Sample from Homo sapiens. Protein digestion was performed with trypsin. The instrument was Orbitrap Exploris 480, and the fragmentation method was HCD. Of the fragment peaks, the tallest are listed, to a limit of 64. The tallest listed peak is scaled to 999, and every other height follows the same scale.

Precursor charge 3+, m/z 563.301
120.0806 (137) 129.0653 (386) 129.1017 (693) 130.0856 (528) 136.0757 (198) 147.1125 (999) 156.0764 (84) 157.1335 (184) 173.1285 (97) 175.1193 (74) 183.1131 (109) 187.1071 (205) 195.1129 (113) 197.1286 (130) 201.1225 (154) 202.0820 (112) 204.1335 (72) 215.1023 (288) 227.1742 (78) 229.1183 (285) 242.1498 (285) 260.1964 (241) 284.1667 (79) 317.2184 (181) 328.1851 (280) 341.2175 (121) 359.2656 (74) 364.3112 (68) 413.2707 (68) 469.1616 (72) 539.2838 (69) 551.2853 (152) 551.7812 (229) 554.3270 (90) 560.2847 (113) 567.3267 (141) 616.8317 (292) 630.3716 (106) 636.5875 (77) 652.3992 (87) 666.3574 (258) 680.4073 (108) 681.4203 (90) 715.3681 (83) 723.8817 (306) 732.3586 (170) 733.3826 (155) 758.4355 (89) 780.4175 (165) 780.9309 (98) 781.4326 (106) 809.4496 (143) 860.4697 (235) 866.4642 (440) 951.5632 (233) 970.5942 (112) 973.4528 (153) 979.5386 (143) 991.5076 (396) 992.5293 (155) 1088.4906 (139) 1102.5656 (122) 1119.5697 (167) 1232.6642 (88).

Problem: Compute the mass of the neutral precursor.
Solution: Neutral mass = 3 × (m/z − 1.00728) = 1686.881 Da.

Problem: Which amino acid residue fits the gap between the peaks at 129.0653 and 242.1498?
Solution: A gap of 113.0845 fits leucine or isoleucine (L/I), residue mass 113.0841.

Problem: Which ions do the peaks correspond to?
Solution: [(147.1125, "y1 +K"), (260.1964, "y2 +L"), (359.2656, "y3 +V"), (860.4697, "y7"), (991.5076, "y8 +M"), (1119.5697, "y9 +Q"), (560.2847, "y9^2"), (1232.6642, "y10 +L"), (616.8317, "y10^2"), (666.3574, "y11^2 +V"), (723.8817, "y12^2 +D"), (780.4175, "y13^2 +L"), (129.0653, "b2 +GA"), (242.1498, "b3 +L"), (129.1017, "y1-H2O"), (130.0856, "y1-NH3"), (551.2853, "y9-H2O^2"), (551.7812, "y9-NH3^2"), (715.3681, "y12-NH3^2"), (187.1071, "int DV-CO"), (201.1225, "int LD-CO"), (215.1023, "int DV"), (229.1183, "int LD"), (328.1851, "int LDV"), (341.2175, "int VLQ")]

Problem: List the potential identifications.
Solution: GALDVLQMKEEDVLK
Confidence: high
Next best: none

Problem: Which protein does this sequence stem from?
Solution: Small ribosomal subunit protein uS2B (RPSA2, A0A8I5KQE6), residues 3 to 17 (not unique: other genes encoding it, 1).

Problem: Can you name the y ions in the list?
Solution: y1, y2, y3, y7, y8, y9, y10, y11, y12 and y13.

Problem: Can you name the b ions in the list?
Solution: b2 and b3.